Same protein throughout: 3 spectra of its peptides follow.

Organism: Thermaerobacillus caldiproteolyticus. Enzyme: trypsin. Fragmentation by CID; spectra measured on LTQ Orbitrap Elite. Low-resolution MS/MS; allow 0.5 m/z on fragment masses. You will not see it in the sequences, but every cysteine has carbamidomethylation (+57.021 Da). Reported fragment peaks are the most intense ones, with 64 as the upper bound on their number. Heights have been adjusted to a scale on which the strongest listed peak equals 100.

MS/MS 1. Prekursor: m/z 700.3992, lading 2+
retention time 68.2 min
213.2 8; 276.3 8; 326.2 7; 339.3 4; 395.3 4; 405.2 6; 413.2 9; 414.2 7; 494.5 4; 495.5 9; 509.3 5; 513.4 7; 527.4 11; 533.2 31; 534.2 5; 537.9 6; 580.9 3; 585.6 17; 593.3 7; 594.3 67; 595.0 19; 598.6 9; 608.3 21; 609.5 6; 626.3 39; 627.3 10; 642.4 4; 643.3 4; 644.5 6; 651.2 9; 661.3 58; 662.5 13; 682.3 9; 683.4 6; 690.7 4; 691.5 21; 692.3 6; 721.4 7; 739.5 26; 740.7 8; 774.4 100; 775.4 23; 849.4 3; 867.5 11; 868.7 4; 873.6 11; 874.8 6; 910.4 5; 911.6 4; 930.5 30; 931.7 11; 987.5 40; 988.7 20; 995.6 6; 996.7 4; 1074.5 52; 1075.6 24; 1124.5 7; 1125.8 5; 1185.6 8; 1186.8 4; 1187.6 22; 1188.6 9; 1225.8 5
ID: VLLSGGVIQQETR - firm, 99%
Peaks accounted for:
276.3  y(2)
405.2  y(3)
533.2  y(4)
661.3  y(5)
774.4  y(6)
873.6  y(7)
930.5  y(8)
987.5  y(9)
1074.5  y(10)
537.9  y(10)++
1187.6  y(11)
594.3  y(11)++
213.2  b(2)
326.2  b(3)
413.2  b(4)
527.4  b(6)
626.3  b(7)
739.5  b(8)
867.5  b(9)
995.6  b(10)
1124.5  b(11)
1225.8  b(12)
643.3  y(5)-H2O
395.3  b(4)-H2O
509.3  b(6)-H2O
608.3  b(7)-H2O
721.4  b(8)-H2O
849.4  b(9)-H2O
691.5  precursor-H2O++
534.2  y(4) isotope
609.5  b(7)-H2O isotope
627.3  b(7) isotope
662.5  y(5) isotope
740.7  b(8) isotope
775.4  y(6) isotope
868.7  b(9) isotope
874.8  y(7) isotope
988.7  y(9) isotope
996.7  b(10) isotope
1075.6  y(10) isotope
1188.6  y(11) isotope

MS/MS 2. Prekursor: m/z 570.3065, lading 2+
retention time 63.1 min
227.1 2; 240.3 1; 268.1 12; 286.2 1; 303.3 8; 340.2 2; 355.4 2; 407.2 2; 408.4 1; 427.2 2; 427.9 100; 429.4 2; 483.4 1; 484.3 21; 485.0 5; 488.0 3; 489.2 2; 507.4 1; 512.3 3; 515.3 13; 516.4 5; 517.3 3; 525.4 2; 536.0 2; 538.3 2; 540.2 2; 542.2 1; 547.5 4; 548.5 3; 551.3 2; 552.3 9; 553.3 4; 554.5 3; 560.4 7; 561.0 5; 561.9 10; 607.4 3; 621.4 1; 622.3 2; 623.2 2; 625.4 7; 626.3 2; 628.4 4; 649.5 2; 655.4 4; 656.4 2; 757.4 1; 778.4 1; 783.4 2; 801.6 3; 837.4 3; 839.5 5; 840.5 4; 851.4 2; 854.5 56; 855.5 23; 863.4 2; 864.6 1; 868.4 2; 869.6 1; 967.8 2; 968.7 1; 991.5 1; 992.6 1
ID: ATIPELPDQR - firm, 99%
Peaks accounted for:
303.3  y(2)
515.3  y(4)
628.4  y(5)
854.5  y(7)
427.9  y(7)++
512.3  b(5)
625.4  b(6)
268.1  b(3)-H2O
607.4  b(6)-H2O
484.3  y(8)++ or a(5)
516.4  y(4) isotope
626.3  b(6) isotope
855.5  y(7) isotope

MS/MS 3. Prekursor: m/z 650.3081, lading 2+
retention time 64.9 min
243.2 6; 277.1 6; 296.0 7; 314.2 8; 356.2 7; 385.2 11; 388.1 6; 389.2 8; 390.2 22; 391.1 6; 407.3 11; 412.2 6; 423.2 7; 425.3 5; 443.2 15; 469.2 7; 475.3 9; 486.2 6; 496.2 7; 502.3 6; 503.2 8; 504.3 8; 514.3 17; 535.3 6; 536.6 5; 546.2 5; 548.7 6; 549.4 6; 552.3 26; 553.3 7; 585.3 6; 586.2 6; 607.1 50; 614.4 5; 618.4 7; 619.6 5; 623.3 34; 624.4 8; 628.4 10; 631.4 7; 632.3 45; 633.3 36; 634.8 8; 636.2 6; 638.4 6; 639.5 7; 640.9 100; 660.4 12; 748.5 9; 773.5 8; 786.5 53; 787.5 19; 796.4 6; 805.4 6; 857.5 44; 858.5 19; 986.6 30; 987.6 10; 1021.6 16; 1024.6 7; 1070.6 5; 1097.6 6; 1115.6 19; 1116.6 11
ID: SPEEAYAYLEK - firm, 99%
Peaks accounted for:
389.2  y(3)
552.3  y(4)
623.3  y(5)
786.5  y(6)
857.5  y(7)
986.6  y(8)
1115.6  y(9)
607.1  y(10)++
314.2  b(3)
443.2  b(4)
514.3  b(5)
1024.6  b(9)
535.3  y(4)-NH3
1097.6  y(9)-H2O
425.3  b(4)-H2O
496.2  b(5)-H2O
486.2  a(5)
640.9  precursor-H2O++
553.3  y(4) isotope
624.4  y(5) isotope
787.5  y(6) isotope
858.5  y(7) isotope
987.6  y(8) isotope
1116.6  y(9) isotope

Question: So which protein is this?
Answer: Aspartyl/glutamyl-tRNA(Asn/Gln) amidotransferase subunit B (gatB, A0A7V9ZA53).

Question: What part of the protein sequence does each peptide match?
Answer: SPEEAYAYLEK (160-170), VLLSGGVIQQETR (235-247), ATIPELPDQR (291-300).

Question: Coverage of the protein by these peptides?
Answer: The coverage comes to 34 of 476 residues, or 7%.